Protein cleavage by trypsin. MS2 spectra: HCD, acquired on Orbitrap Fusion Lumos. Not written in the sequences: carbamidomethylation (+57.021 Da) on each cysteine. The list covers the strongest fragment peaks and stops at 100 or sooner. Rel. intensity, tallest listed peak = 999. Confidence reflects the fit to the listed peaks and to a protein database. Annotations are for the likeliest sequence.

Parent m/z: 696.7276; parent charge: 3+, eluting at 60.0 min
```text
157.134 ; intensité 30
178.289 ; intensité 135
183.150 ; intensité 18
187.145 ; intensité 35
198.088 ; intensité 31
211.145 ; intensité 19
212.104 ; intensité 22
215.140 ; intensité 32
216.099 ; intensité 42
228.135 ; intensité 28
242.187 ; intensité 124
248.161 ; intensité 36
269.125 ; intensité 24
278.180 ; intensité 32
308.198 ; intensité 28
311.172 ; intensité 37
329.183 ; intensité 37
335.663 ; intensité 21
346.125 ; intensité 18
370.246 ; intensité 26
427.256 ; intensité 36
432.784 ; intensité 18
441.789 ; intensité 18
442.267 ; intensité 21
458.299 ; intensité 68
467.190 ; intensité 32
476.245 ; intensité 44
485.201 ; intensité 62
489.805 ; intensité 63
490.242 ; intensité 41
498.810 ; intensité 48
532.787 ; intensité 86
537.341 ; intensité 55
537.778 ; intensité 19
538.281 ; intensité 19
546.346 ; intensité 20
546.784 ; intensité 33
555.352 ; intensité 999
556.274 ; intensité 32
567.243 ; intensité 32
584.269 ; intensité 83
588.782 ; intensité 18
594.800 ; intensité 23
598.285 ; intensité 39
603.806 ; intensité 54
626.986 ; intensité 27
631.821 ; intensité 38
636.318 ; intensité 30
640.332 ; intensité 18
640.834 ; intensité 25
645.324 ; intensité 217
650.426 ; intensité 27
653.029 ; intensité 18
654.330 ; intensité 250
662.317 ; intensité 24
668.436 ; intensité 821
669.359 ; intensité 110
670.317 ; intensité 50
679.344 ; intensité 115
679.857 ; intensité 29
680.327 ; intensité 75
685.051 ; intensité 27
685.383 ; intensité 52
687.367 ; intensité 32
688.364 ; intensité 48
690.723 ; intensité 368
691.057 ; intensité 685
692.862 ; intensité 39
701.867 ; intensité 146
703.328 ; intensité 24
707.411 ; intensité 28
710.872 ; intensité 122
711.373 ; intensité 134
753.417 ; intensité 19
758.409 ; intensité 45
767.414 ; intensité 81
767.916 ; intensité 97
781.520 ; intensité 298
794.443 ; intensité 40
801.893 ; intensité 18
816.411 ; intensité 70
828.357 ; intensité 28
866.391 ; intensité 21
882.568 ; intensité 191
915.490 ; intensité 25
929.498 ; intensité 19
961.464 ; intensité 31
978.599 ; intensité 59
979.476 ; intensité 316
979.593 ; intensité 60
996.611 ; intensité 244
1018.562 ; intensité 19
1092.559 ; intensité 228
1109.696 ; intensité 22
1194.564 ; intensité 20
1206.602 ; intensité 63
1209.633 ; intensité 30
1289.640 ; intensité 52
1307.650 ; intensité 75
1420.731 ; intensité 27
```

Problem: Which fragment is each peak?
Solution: 555.35 y(5); 668.44 y(6); 691.06 parent-NH3^3; 690.72 parent-H2O^3; 979.48 b(8); 781.52 y(7); 654.33 b(11)^2; 996.61 y(9); 1092.56 b(9); 645.32 b(11)-H2O^2; 882.57 y(8); 701.87 b(12)-H2O^2; 711.37 b(12)^2 13C; 242.19 b(2); 710.87 b(12)^2; 669.36 b(6)-H2O; 767.92 b(13)^2 13C; 767.41 b(13)^2; 1307.65 b(11); 816.41 b(7); 458.30 y(4); 489.81 y(9)-H2O^2; 1206.60 b(10); 979.59 y(9)-NH3; 978.60 y(9)-H2O; 537.34 y(5)-H2O; 603.81 b(10)^2; 1289.64 b(11)-H2O; 498.81 y(9)^2; 758.41 b(13)-H2O^2; 216.10 int. NT; 490.24 b(8)^2; 311.17 int. INT-H2O; 329.18 int. INT; 248.16 y(2); 187.15 int. TI-CO; 546.78 b(9)^2; 278.18 y(5)^2; 215.14 int. TI; 687.37 b(6); 198.09 int. NT-H2O; 961.46 b(8)-H2O; 308.20 int. LPP; 228.14 int. IN; 1420.73 b(12); 650.43 y(6)-H2O; 370.25 b(3); 915.49 y(16)-NH3^2; 594.80 b(10)-H2O^2; 1109.70 y(10); 442.27 int. INTI; 546.35 y(10)-H2O^2; 211.15 int. LP; 538.28 b(9)-H2O^2 13C; 537.78 b(9)-H2O^2; 346.13 int. TDE; 183.15 int. LP-CO; 441.79 y(8)^2; 432.78 y(8)-H2O^2

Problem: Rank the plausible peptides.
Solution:
1. IKQTTDEYINTILPPLTK: 99%